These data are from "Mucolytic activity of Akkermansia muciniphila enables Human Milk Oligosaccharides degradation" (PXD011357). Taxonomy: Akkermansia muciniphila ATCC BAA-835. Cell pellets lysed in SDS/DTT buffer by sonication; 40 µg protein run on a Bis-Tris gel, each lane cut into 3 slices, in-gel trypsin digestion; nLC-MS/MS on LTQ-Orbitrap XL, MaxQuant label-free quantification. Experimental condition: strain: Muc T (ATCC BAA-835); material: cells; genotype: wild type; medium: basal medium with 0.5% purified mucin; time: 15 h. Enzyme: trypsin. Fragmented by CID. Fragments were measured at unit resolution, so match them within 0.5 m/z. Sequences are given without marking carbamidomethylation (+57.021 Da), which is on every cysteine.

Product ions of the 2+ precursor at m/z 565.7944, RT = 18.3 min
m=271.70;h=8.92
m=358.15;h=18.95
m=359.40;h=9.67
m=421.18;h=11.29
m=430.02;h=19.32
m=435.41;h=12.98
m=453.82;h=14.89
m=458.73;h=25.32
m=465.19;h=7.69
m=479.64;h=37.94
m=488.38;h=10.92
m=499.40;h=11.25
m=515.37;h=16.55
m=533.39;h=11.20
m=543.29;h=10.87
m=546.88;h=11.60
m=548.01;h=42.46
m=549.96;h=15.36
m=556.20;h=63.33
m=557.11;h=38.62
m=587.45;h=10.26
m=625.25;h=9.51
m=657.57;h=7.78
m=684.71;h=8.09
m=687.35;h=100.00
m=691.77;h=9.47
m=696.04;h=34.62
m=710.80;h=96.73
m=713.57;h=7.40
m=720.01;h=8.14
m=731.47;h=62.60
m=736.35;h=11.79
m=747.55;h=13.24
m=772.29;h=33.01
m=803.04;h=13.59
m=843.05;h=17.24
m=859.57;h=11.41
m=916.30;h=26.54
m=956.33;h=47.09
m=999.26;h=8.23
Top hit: GDVQGSVEAIR [99%]
Modified residues: none; Molecular formula: C46H79N15O18; Calculated mass: 1129.5728 Da; Error: +1.3 ppm; Taxon: Akkermansia muciniphila; Observed mass: 1129.574 Da; Stretches of unproven order: G1-D2, G5-S6, A9-I10
Fragment ions: 488.38: y4+; 587.45: y5+; 731.47: y7+; 859.57: y8+; 479.64: y9++; 772.29: b8+; 956.33: b10+; 713.57: y7-H2O+; 625.25: b7-H2O+